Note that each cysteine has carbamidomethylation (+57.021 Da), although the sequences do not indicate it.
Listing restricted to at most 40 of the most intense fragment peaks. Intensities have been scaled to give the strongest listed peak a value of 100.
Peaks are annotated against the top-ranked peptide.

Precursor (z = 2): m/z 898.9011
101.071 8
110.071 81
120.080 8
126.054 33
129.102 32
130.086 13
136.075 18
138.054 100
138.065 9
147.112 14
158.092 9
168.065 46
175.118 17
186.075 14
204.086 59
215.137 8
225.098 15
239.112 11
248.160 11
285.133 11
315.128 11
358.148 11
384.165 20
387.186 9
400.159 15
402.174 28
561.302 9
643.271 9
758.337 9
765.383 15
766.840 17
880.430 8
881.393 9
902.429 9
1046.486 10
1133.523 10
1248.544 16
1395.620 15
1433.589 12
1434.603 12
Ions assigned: 147.112 = y1; 248.160 = y2; 561.302 = y5; 765.383 = y7; 902.429 = y8; 1046.486 = y10; 1133.523 = y11; 1248.544 = y12; 1395.620 = y13; 766.840 = y14++; 402.174 = b3; 129.102 = y1-H2O; 130.086 = y1-NH3; 758.337 = y14-NH3++; 384.165 = b3-H2O; 400.159 = int HFD; 101.071 = Imm-Q; 110.071 = Imm-H; 120.080 = Imm-F; 136.075 = Imm-Y
Putative peptide: YTHFDSGSHGFNAQTK
Chance of being right: 99%
Modified residues: none | Molecular formula: C79H109N23O26 | Theoretical neutral mass: 1795.7914 Da | Explained intensity: 47% | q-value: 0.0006 | Order not fixed by the main ion series: Y1-T2, G7-S8, G10-F11, N12-Q14

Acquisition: Enzyme: trypsin. Instrument and fragmentation method: Q Exactive HF, HCD.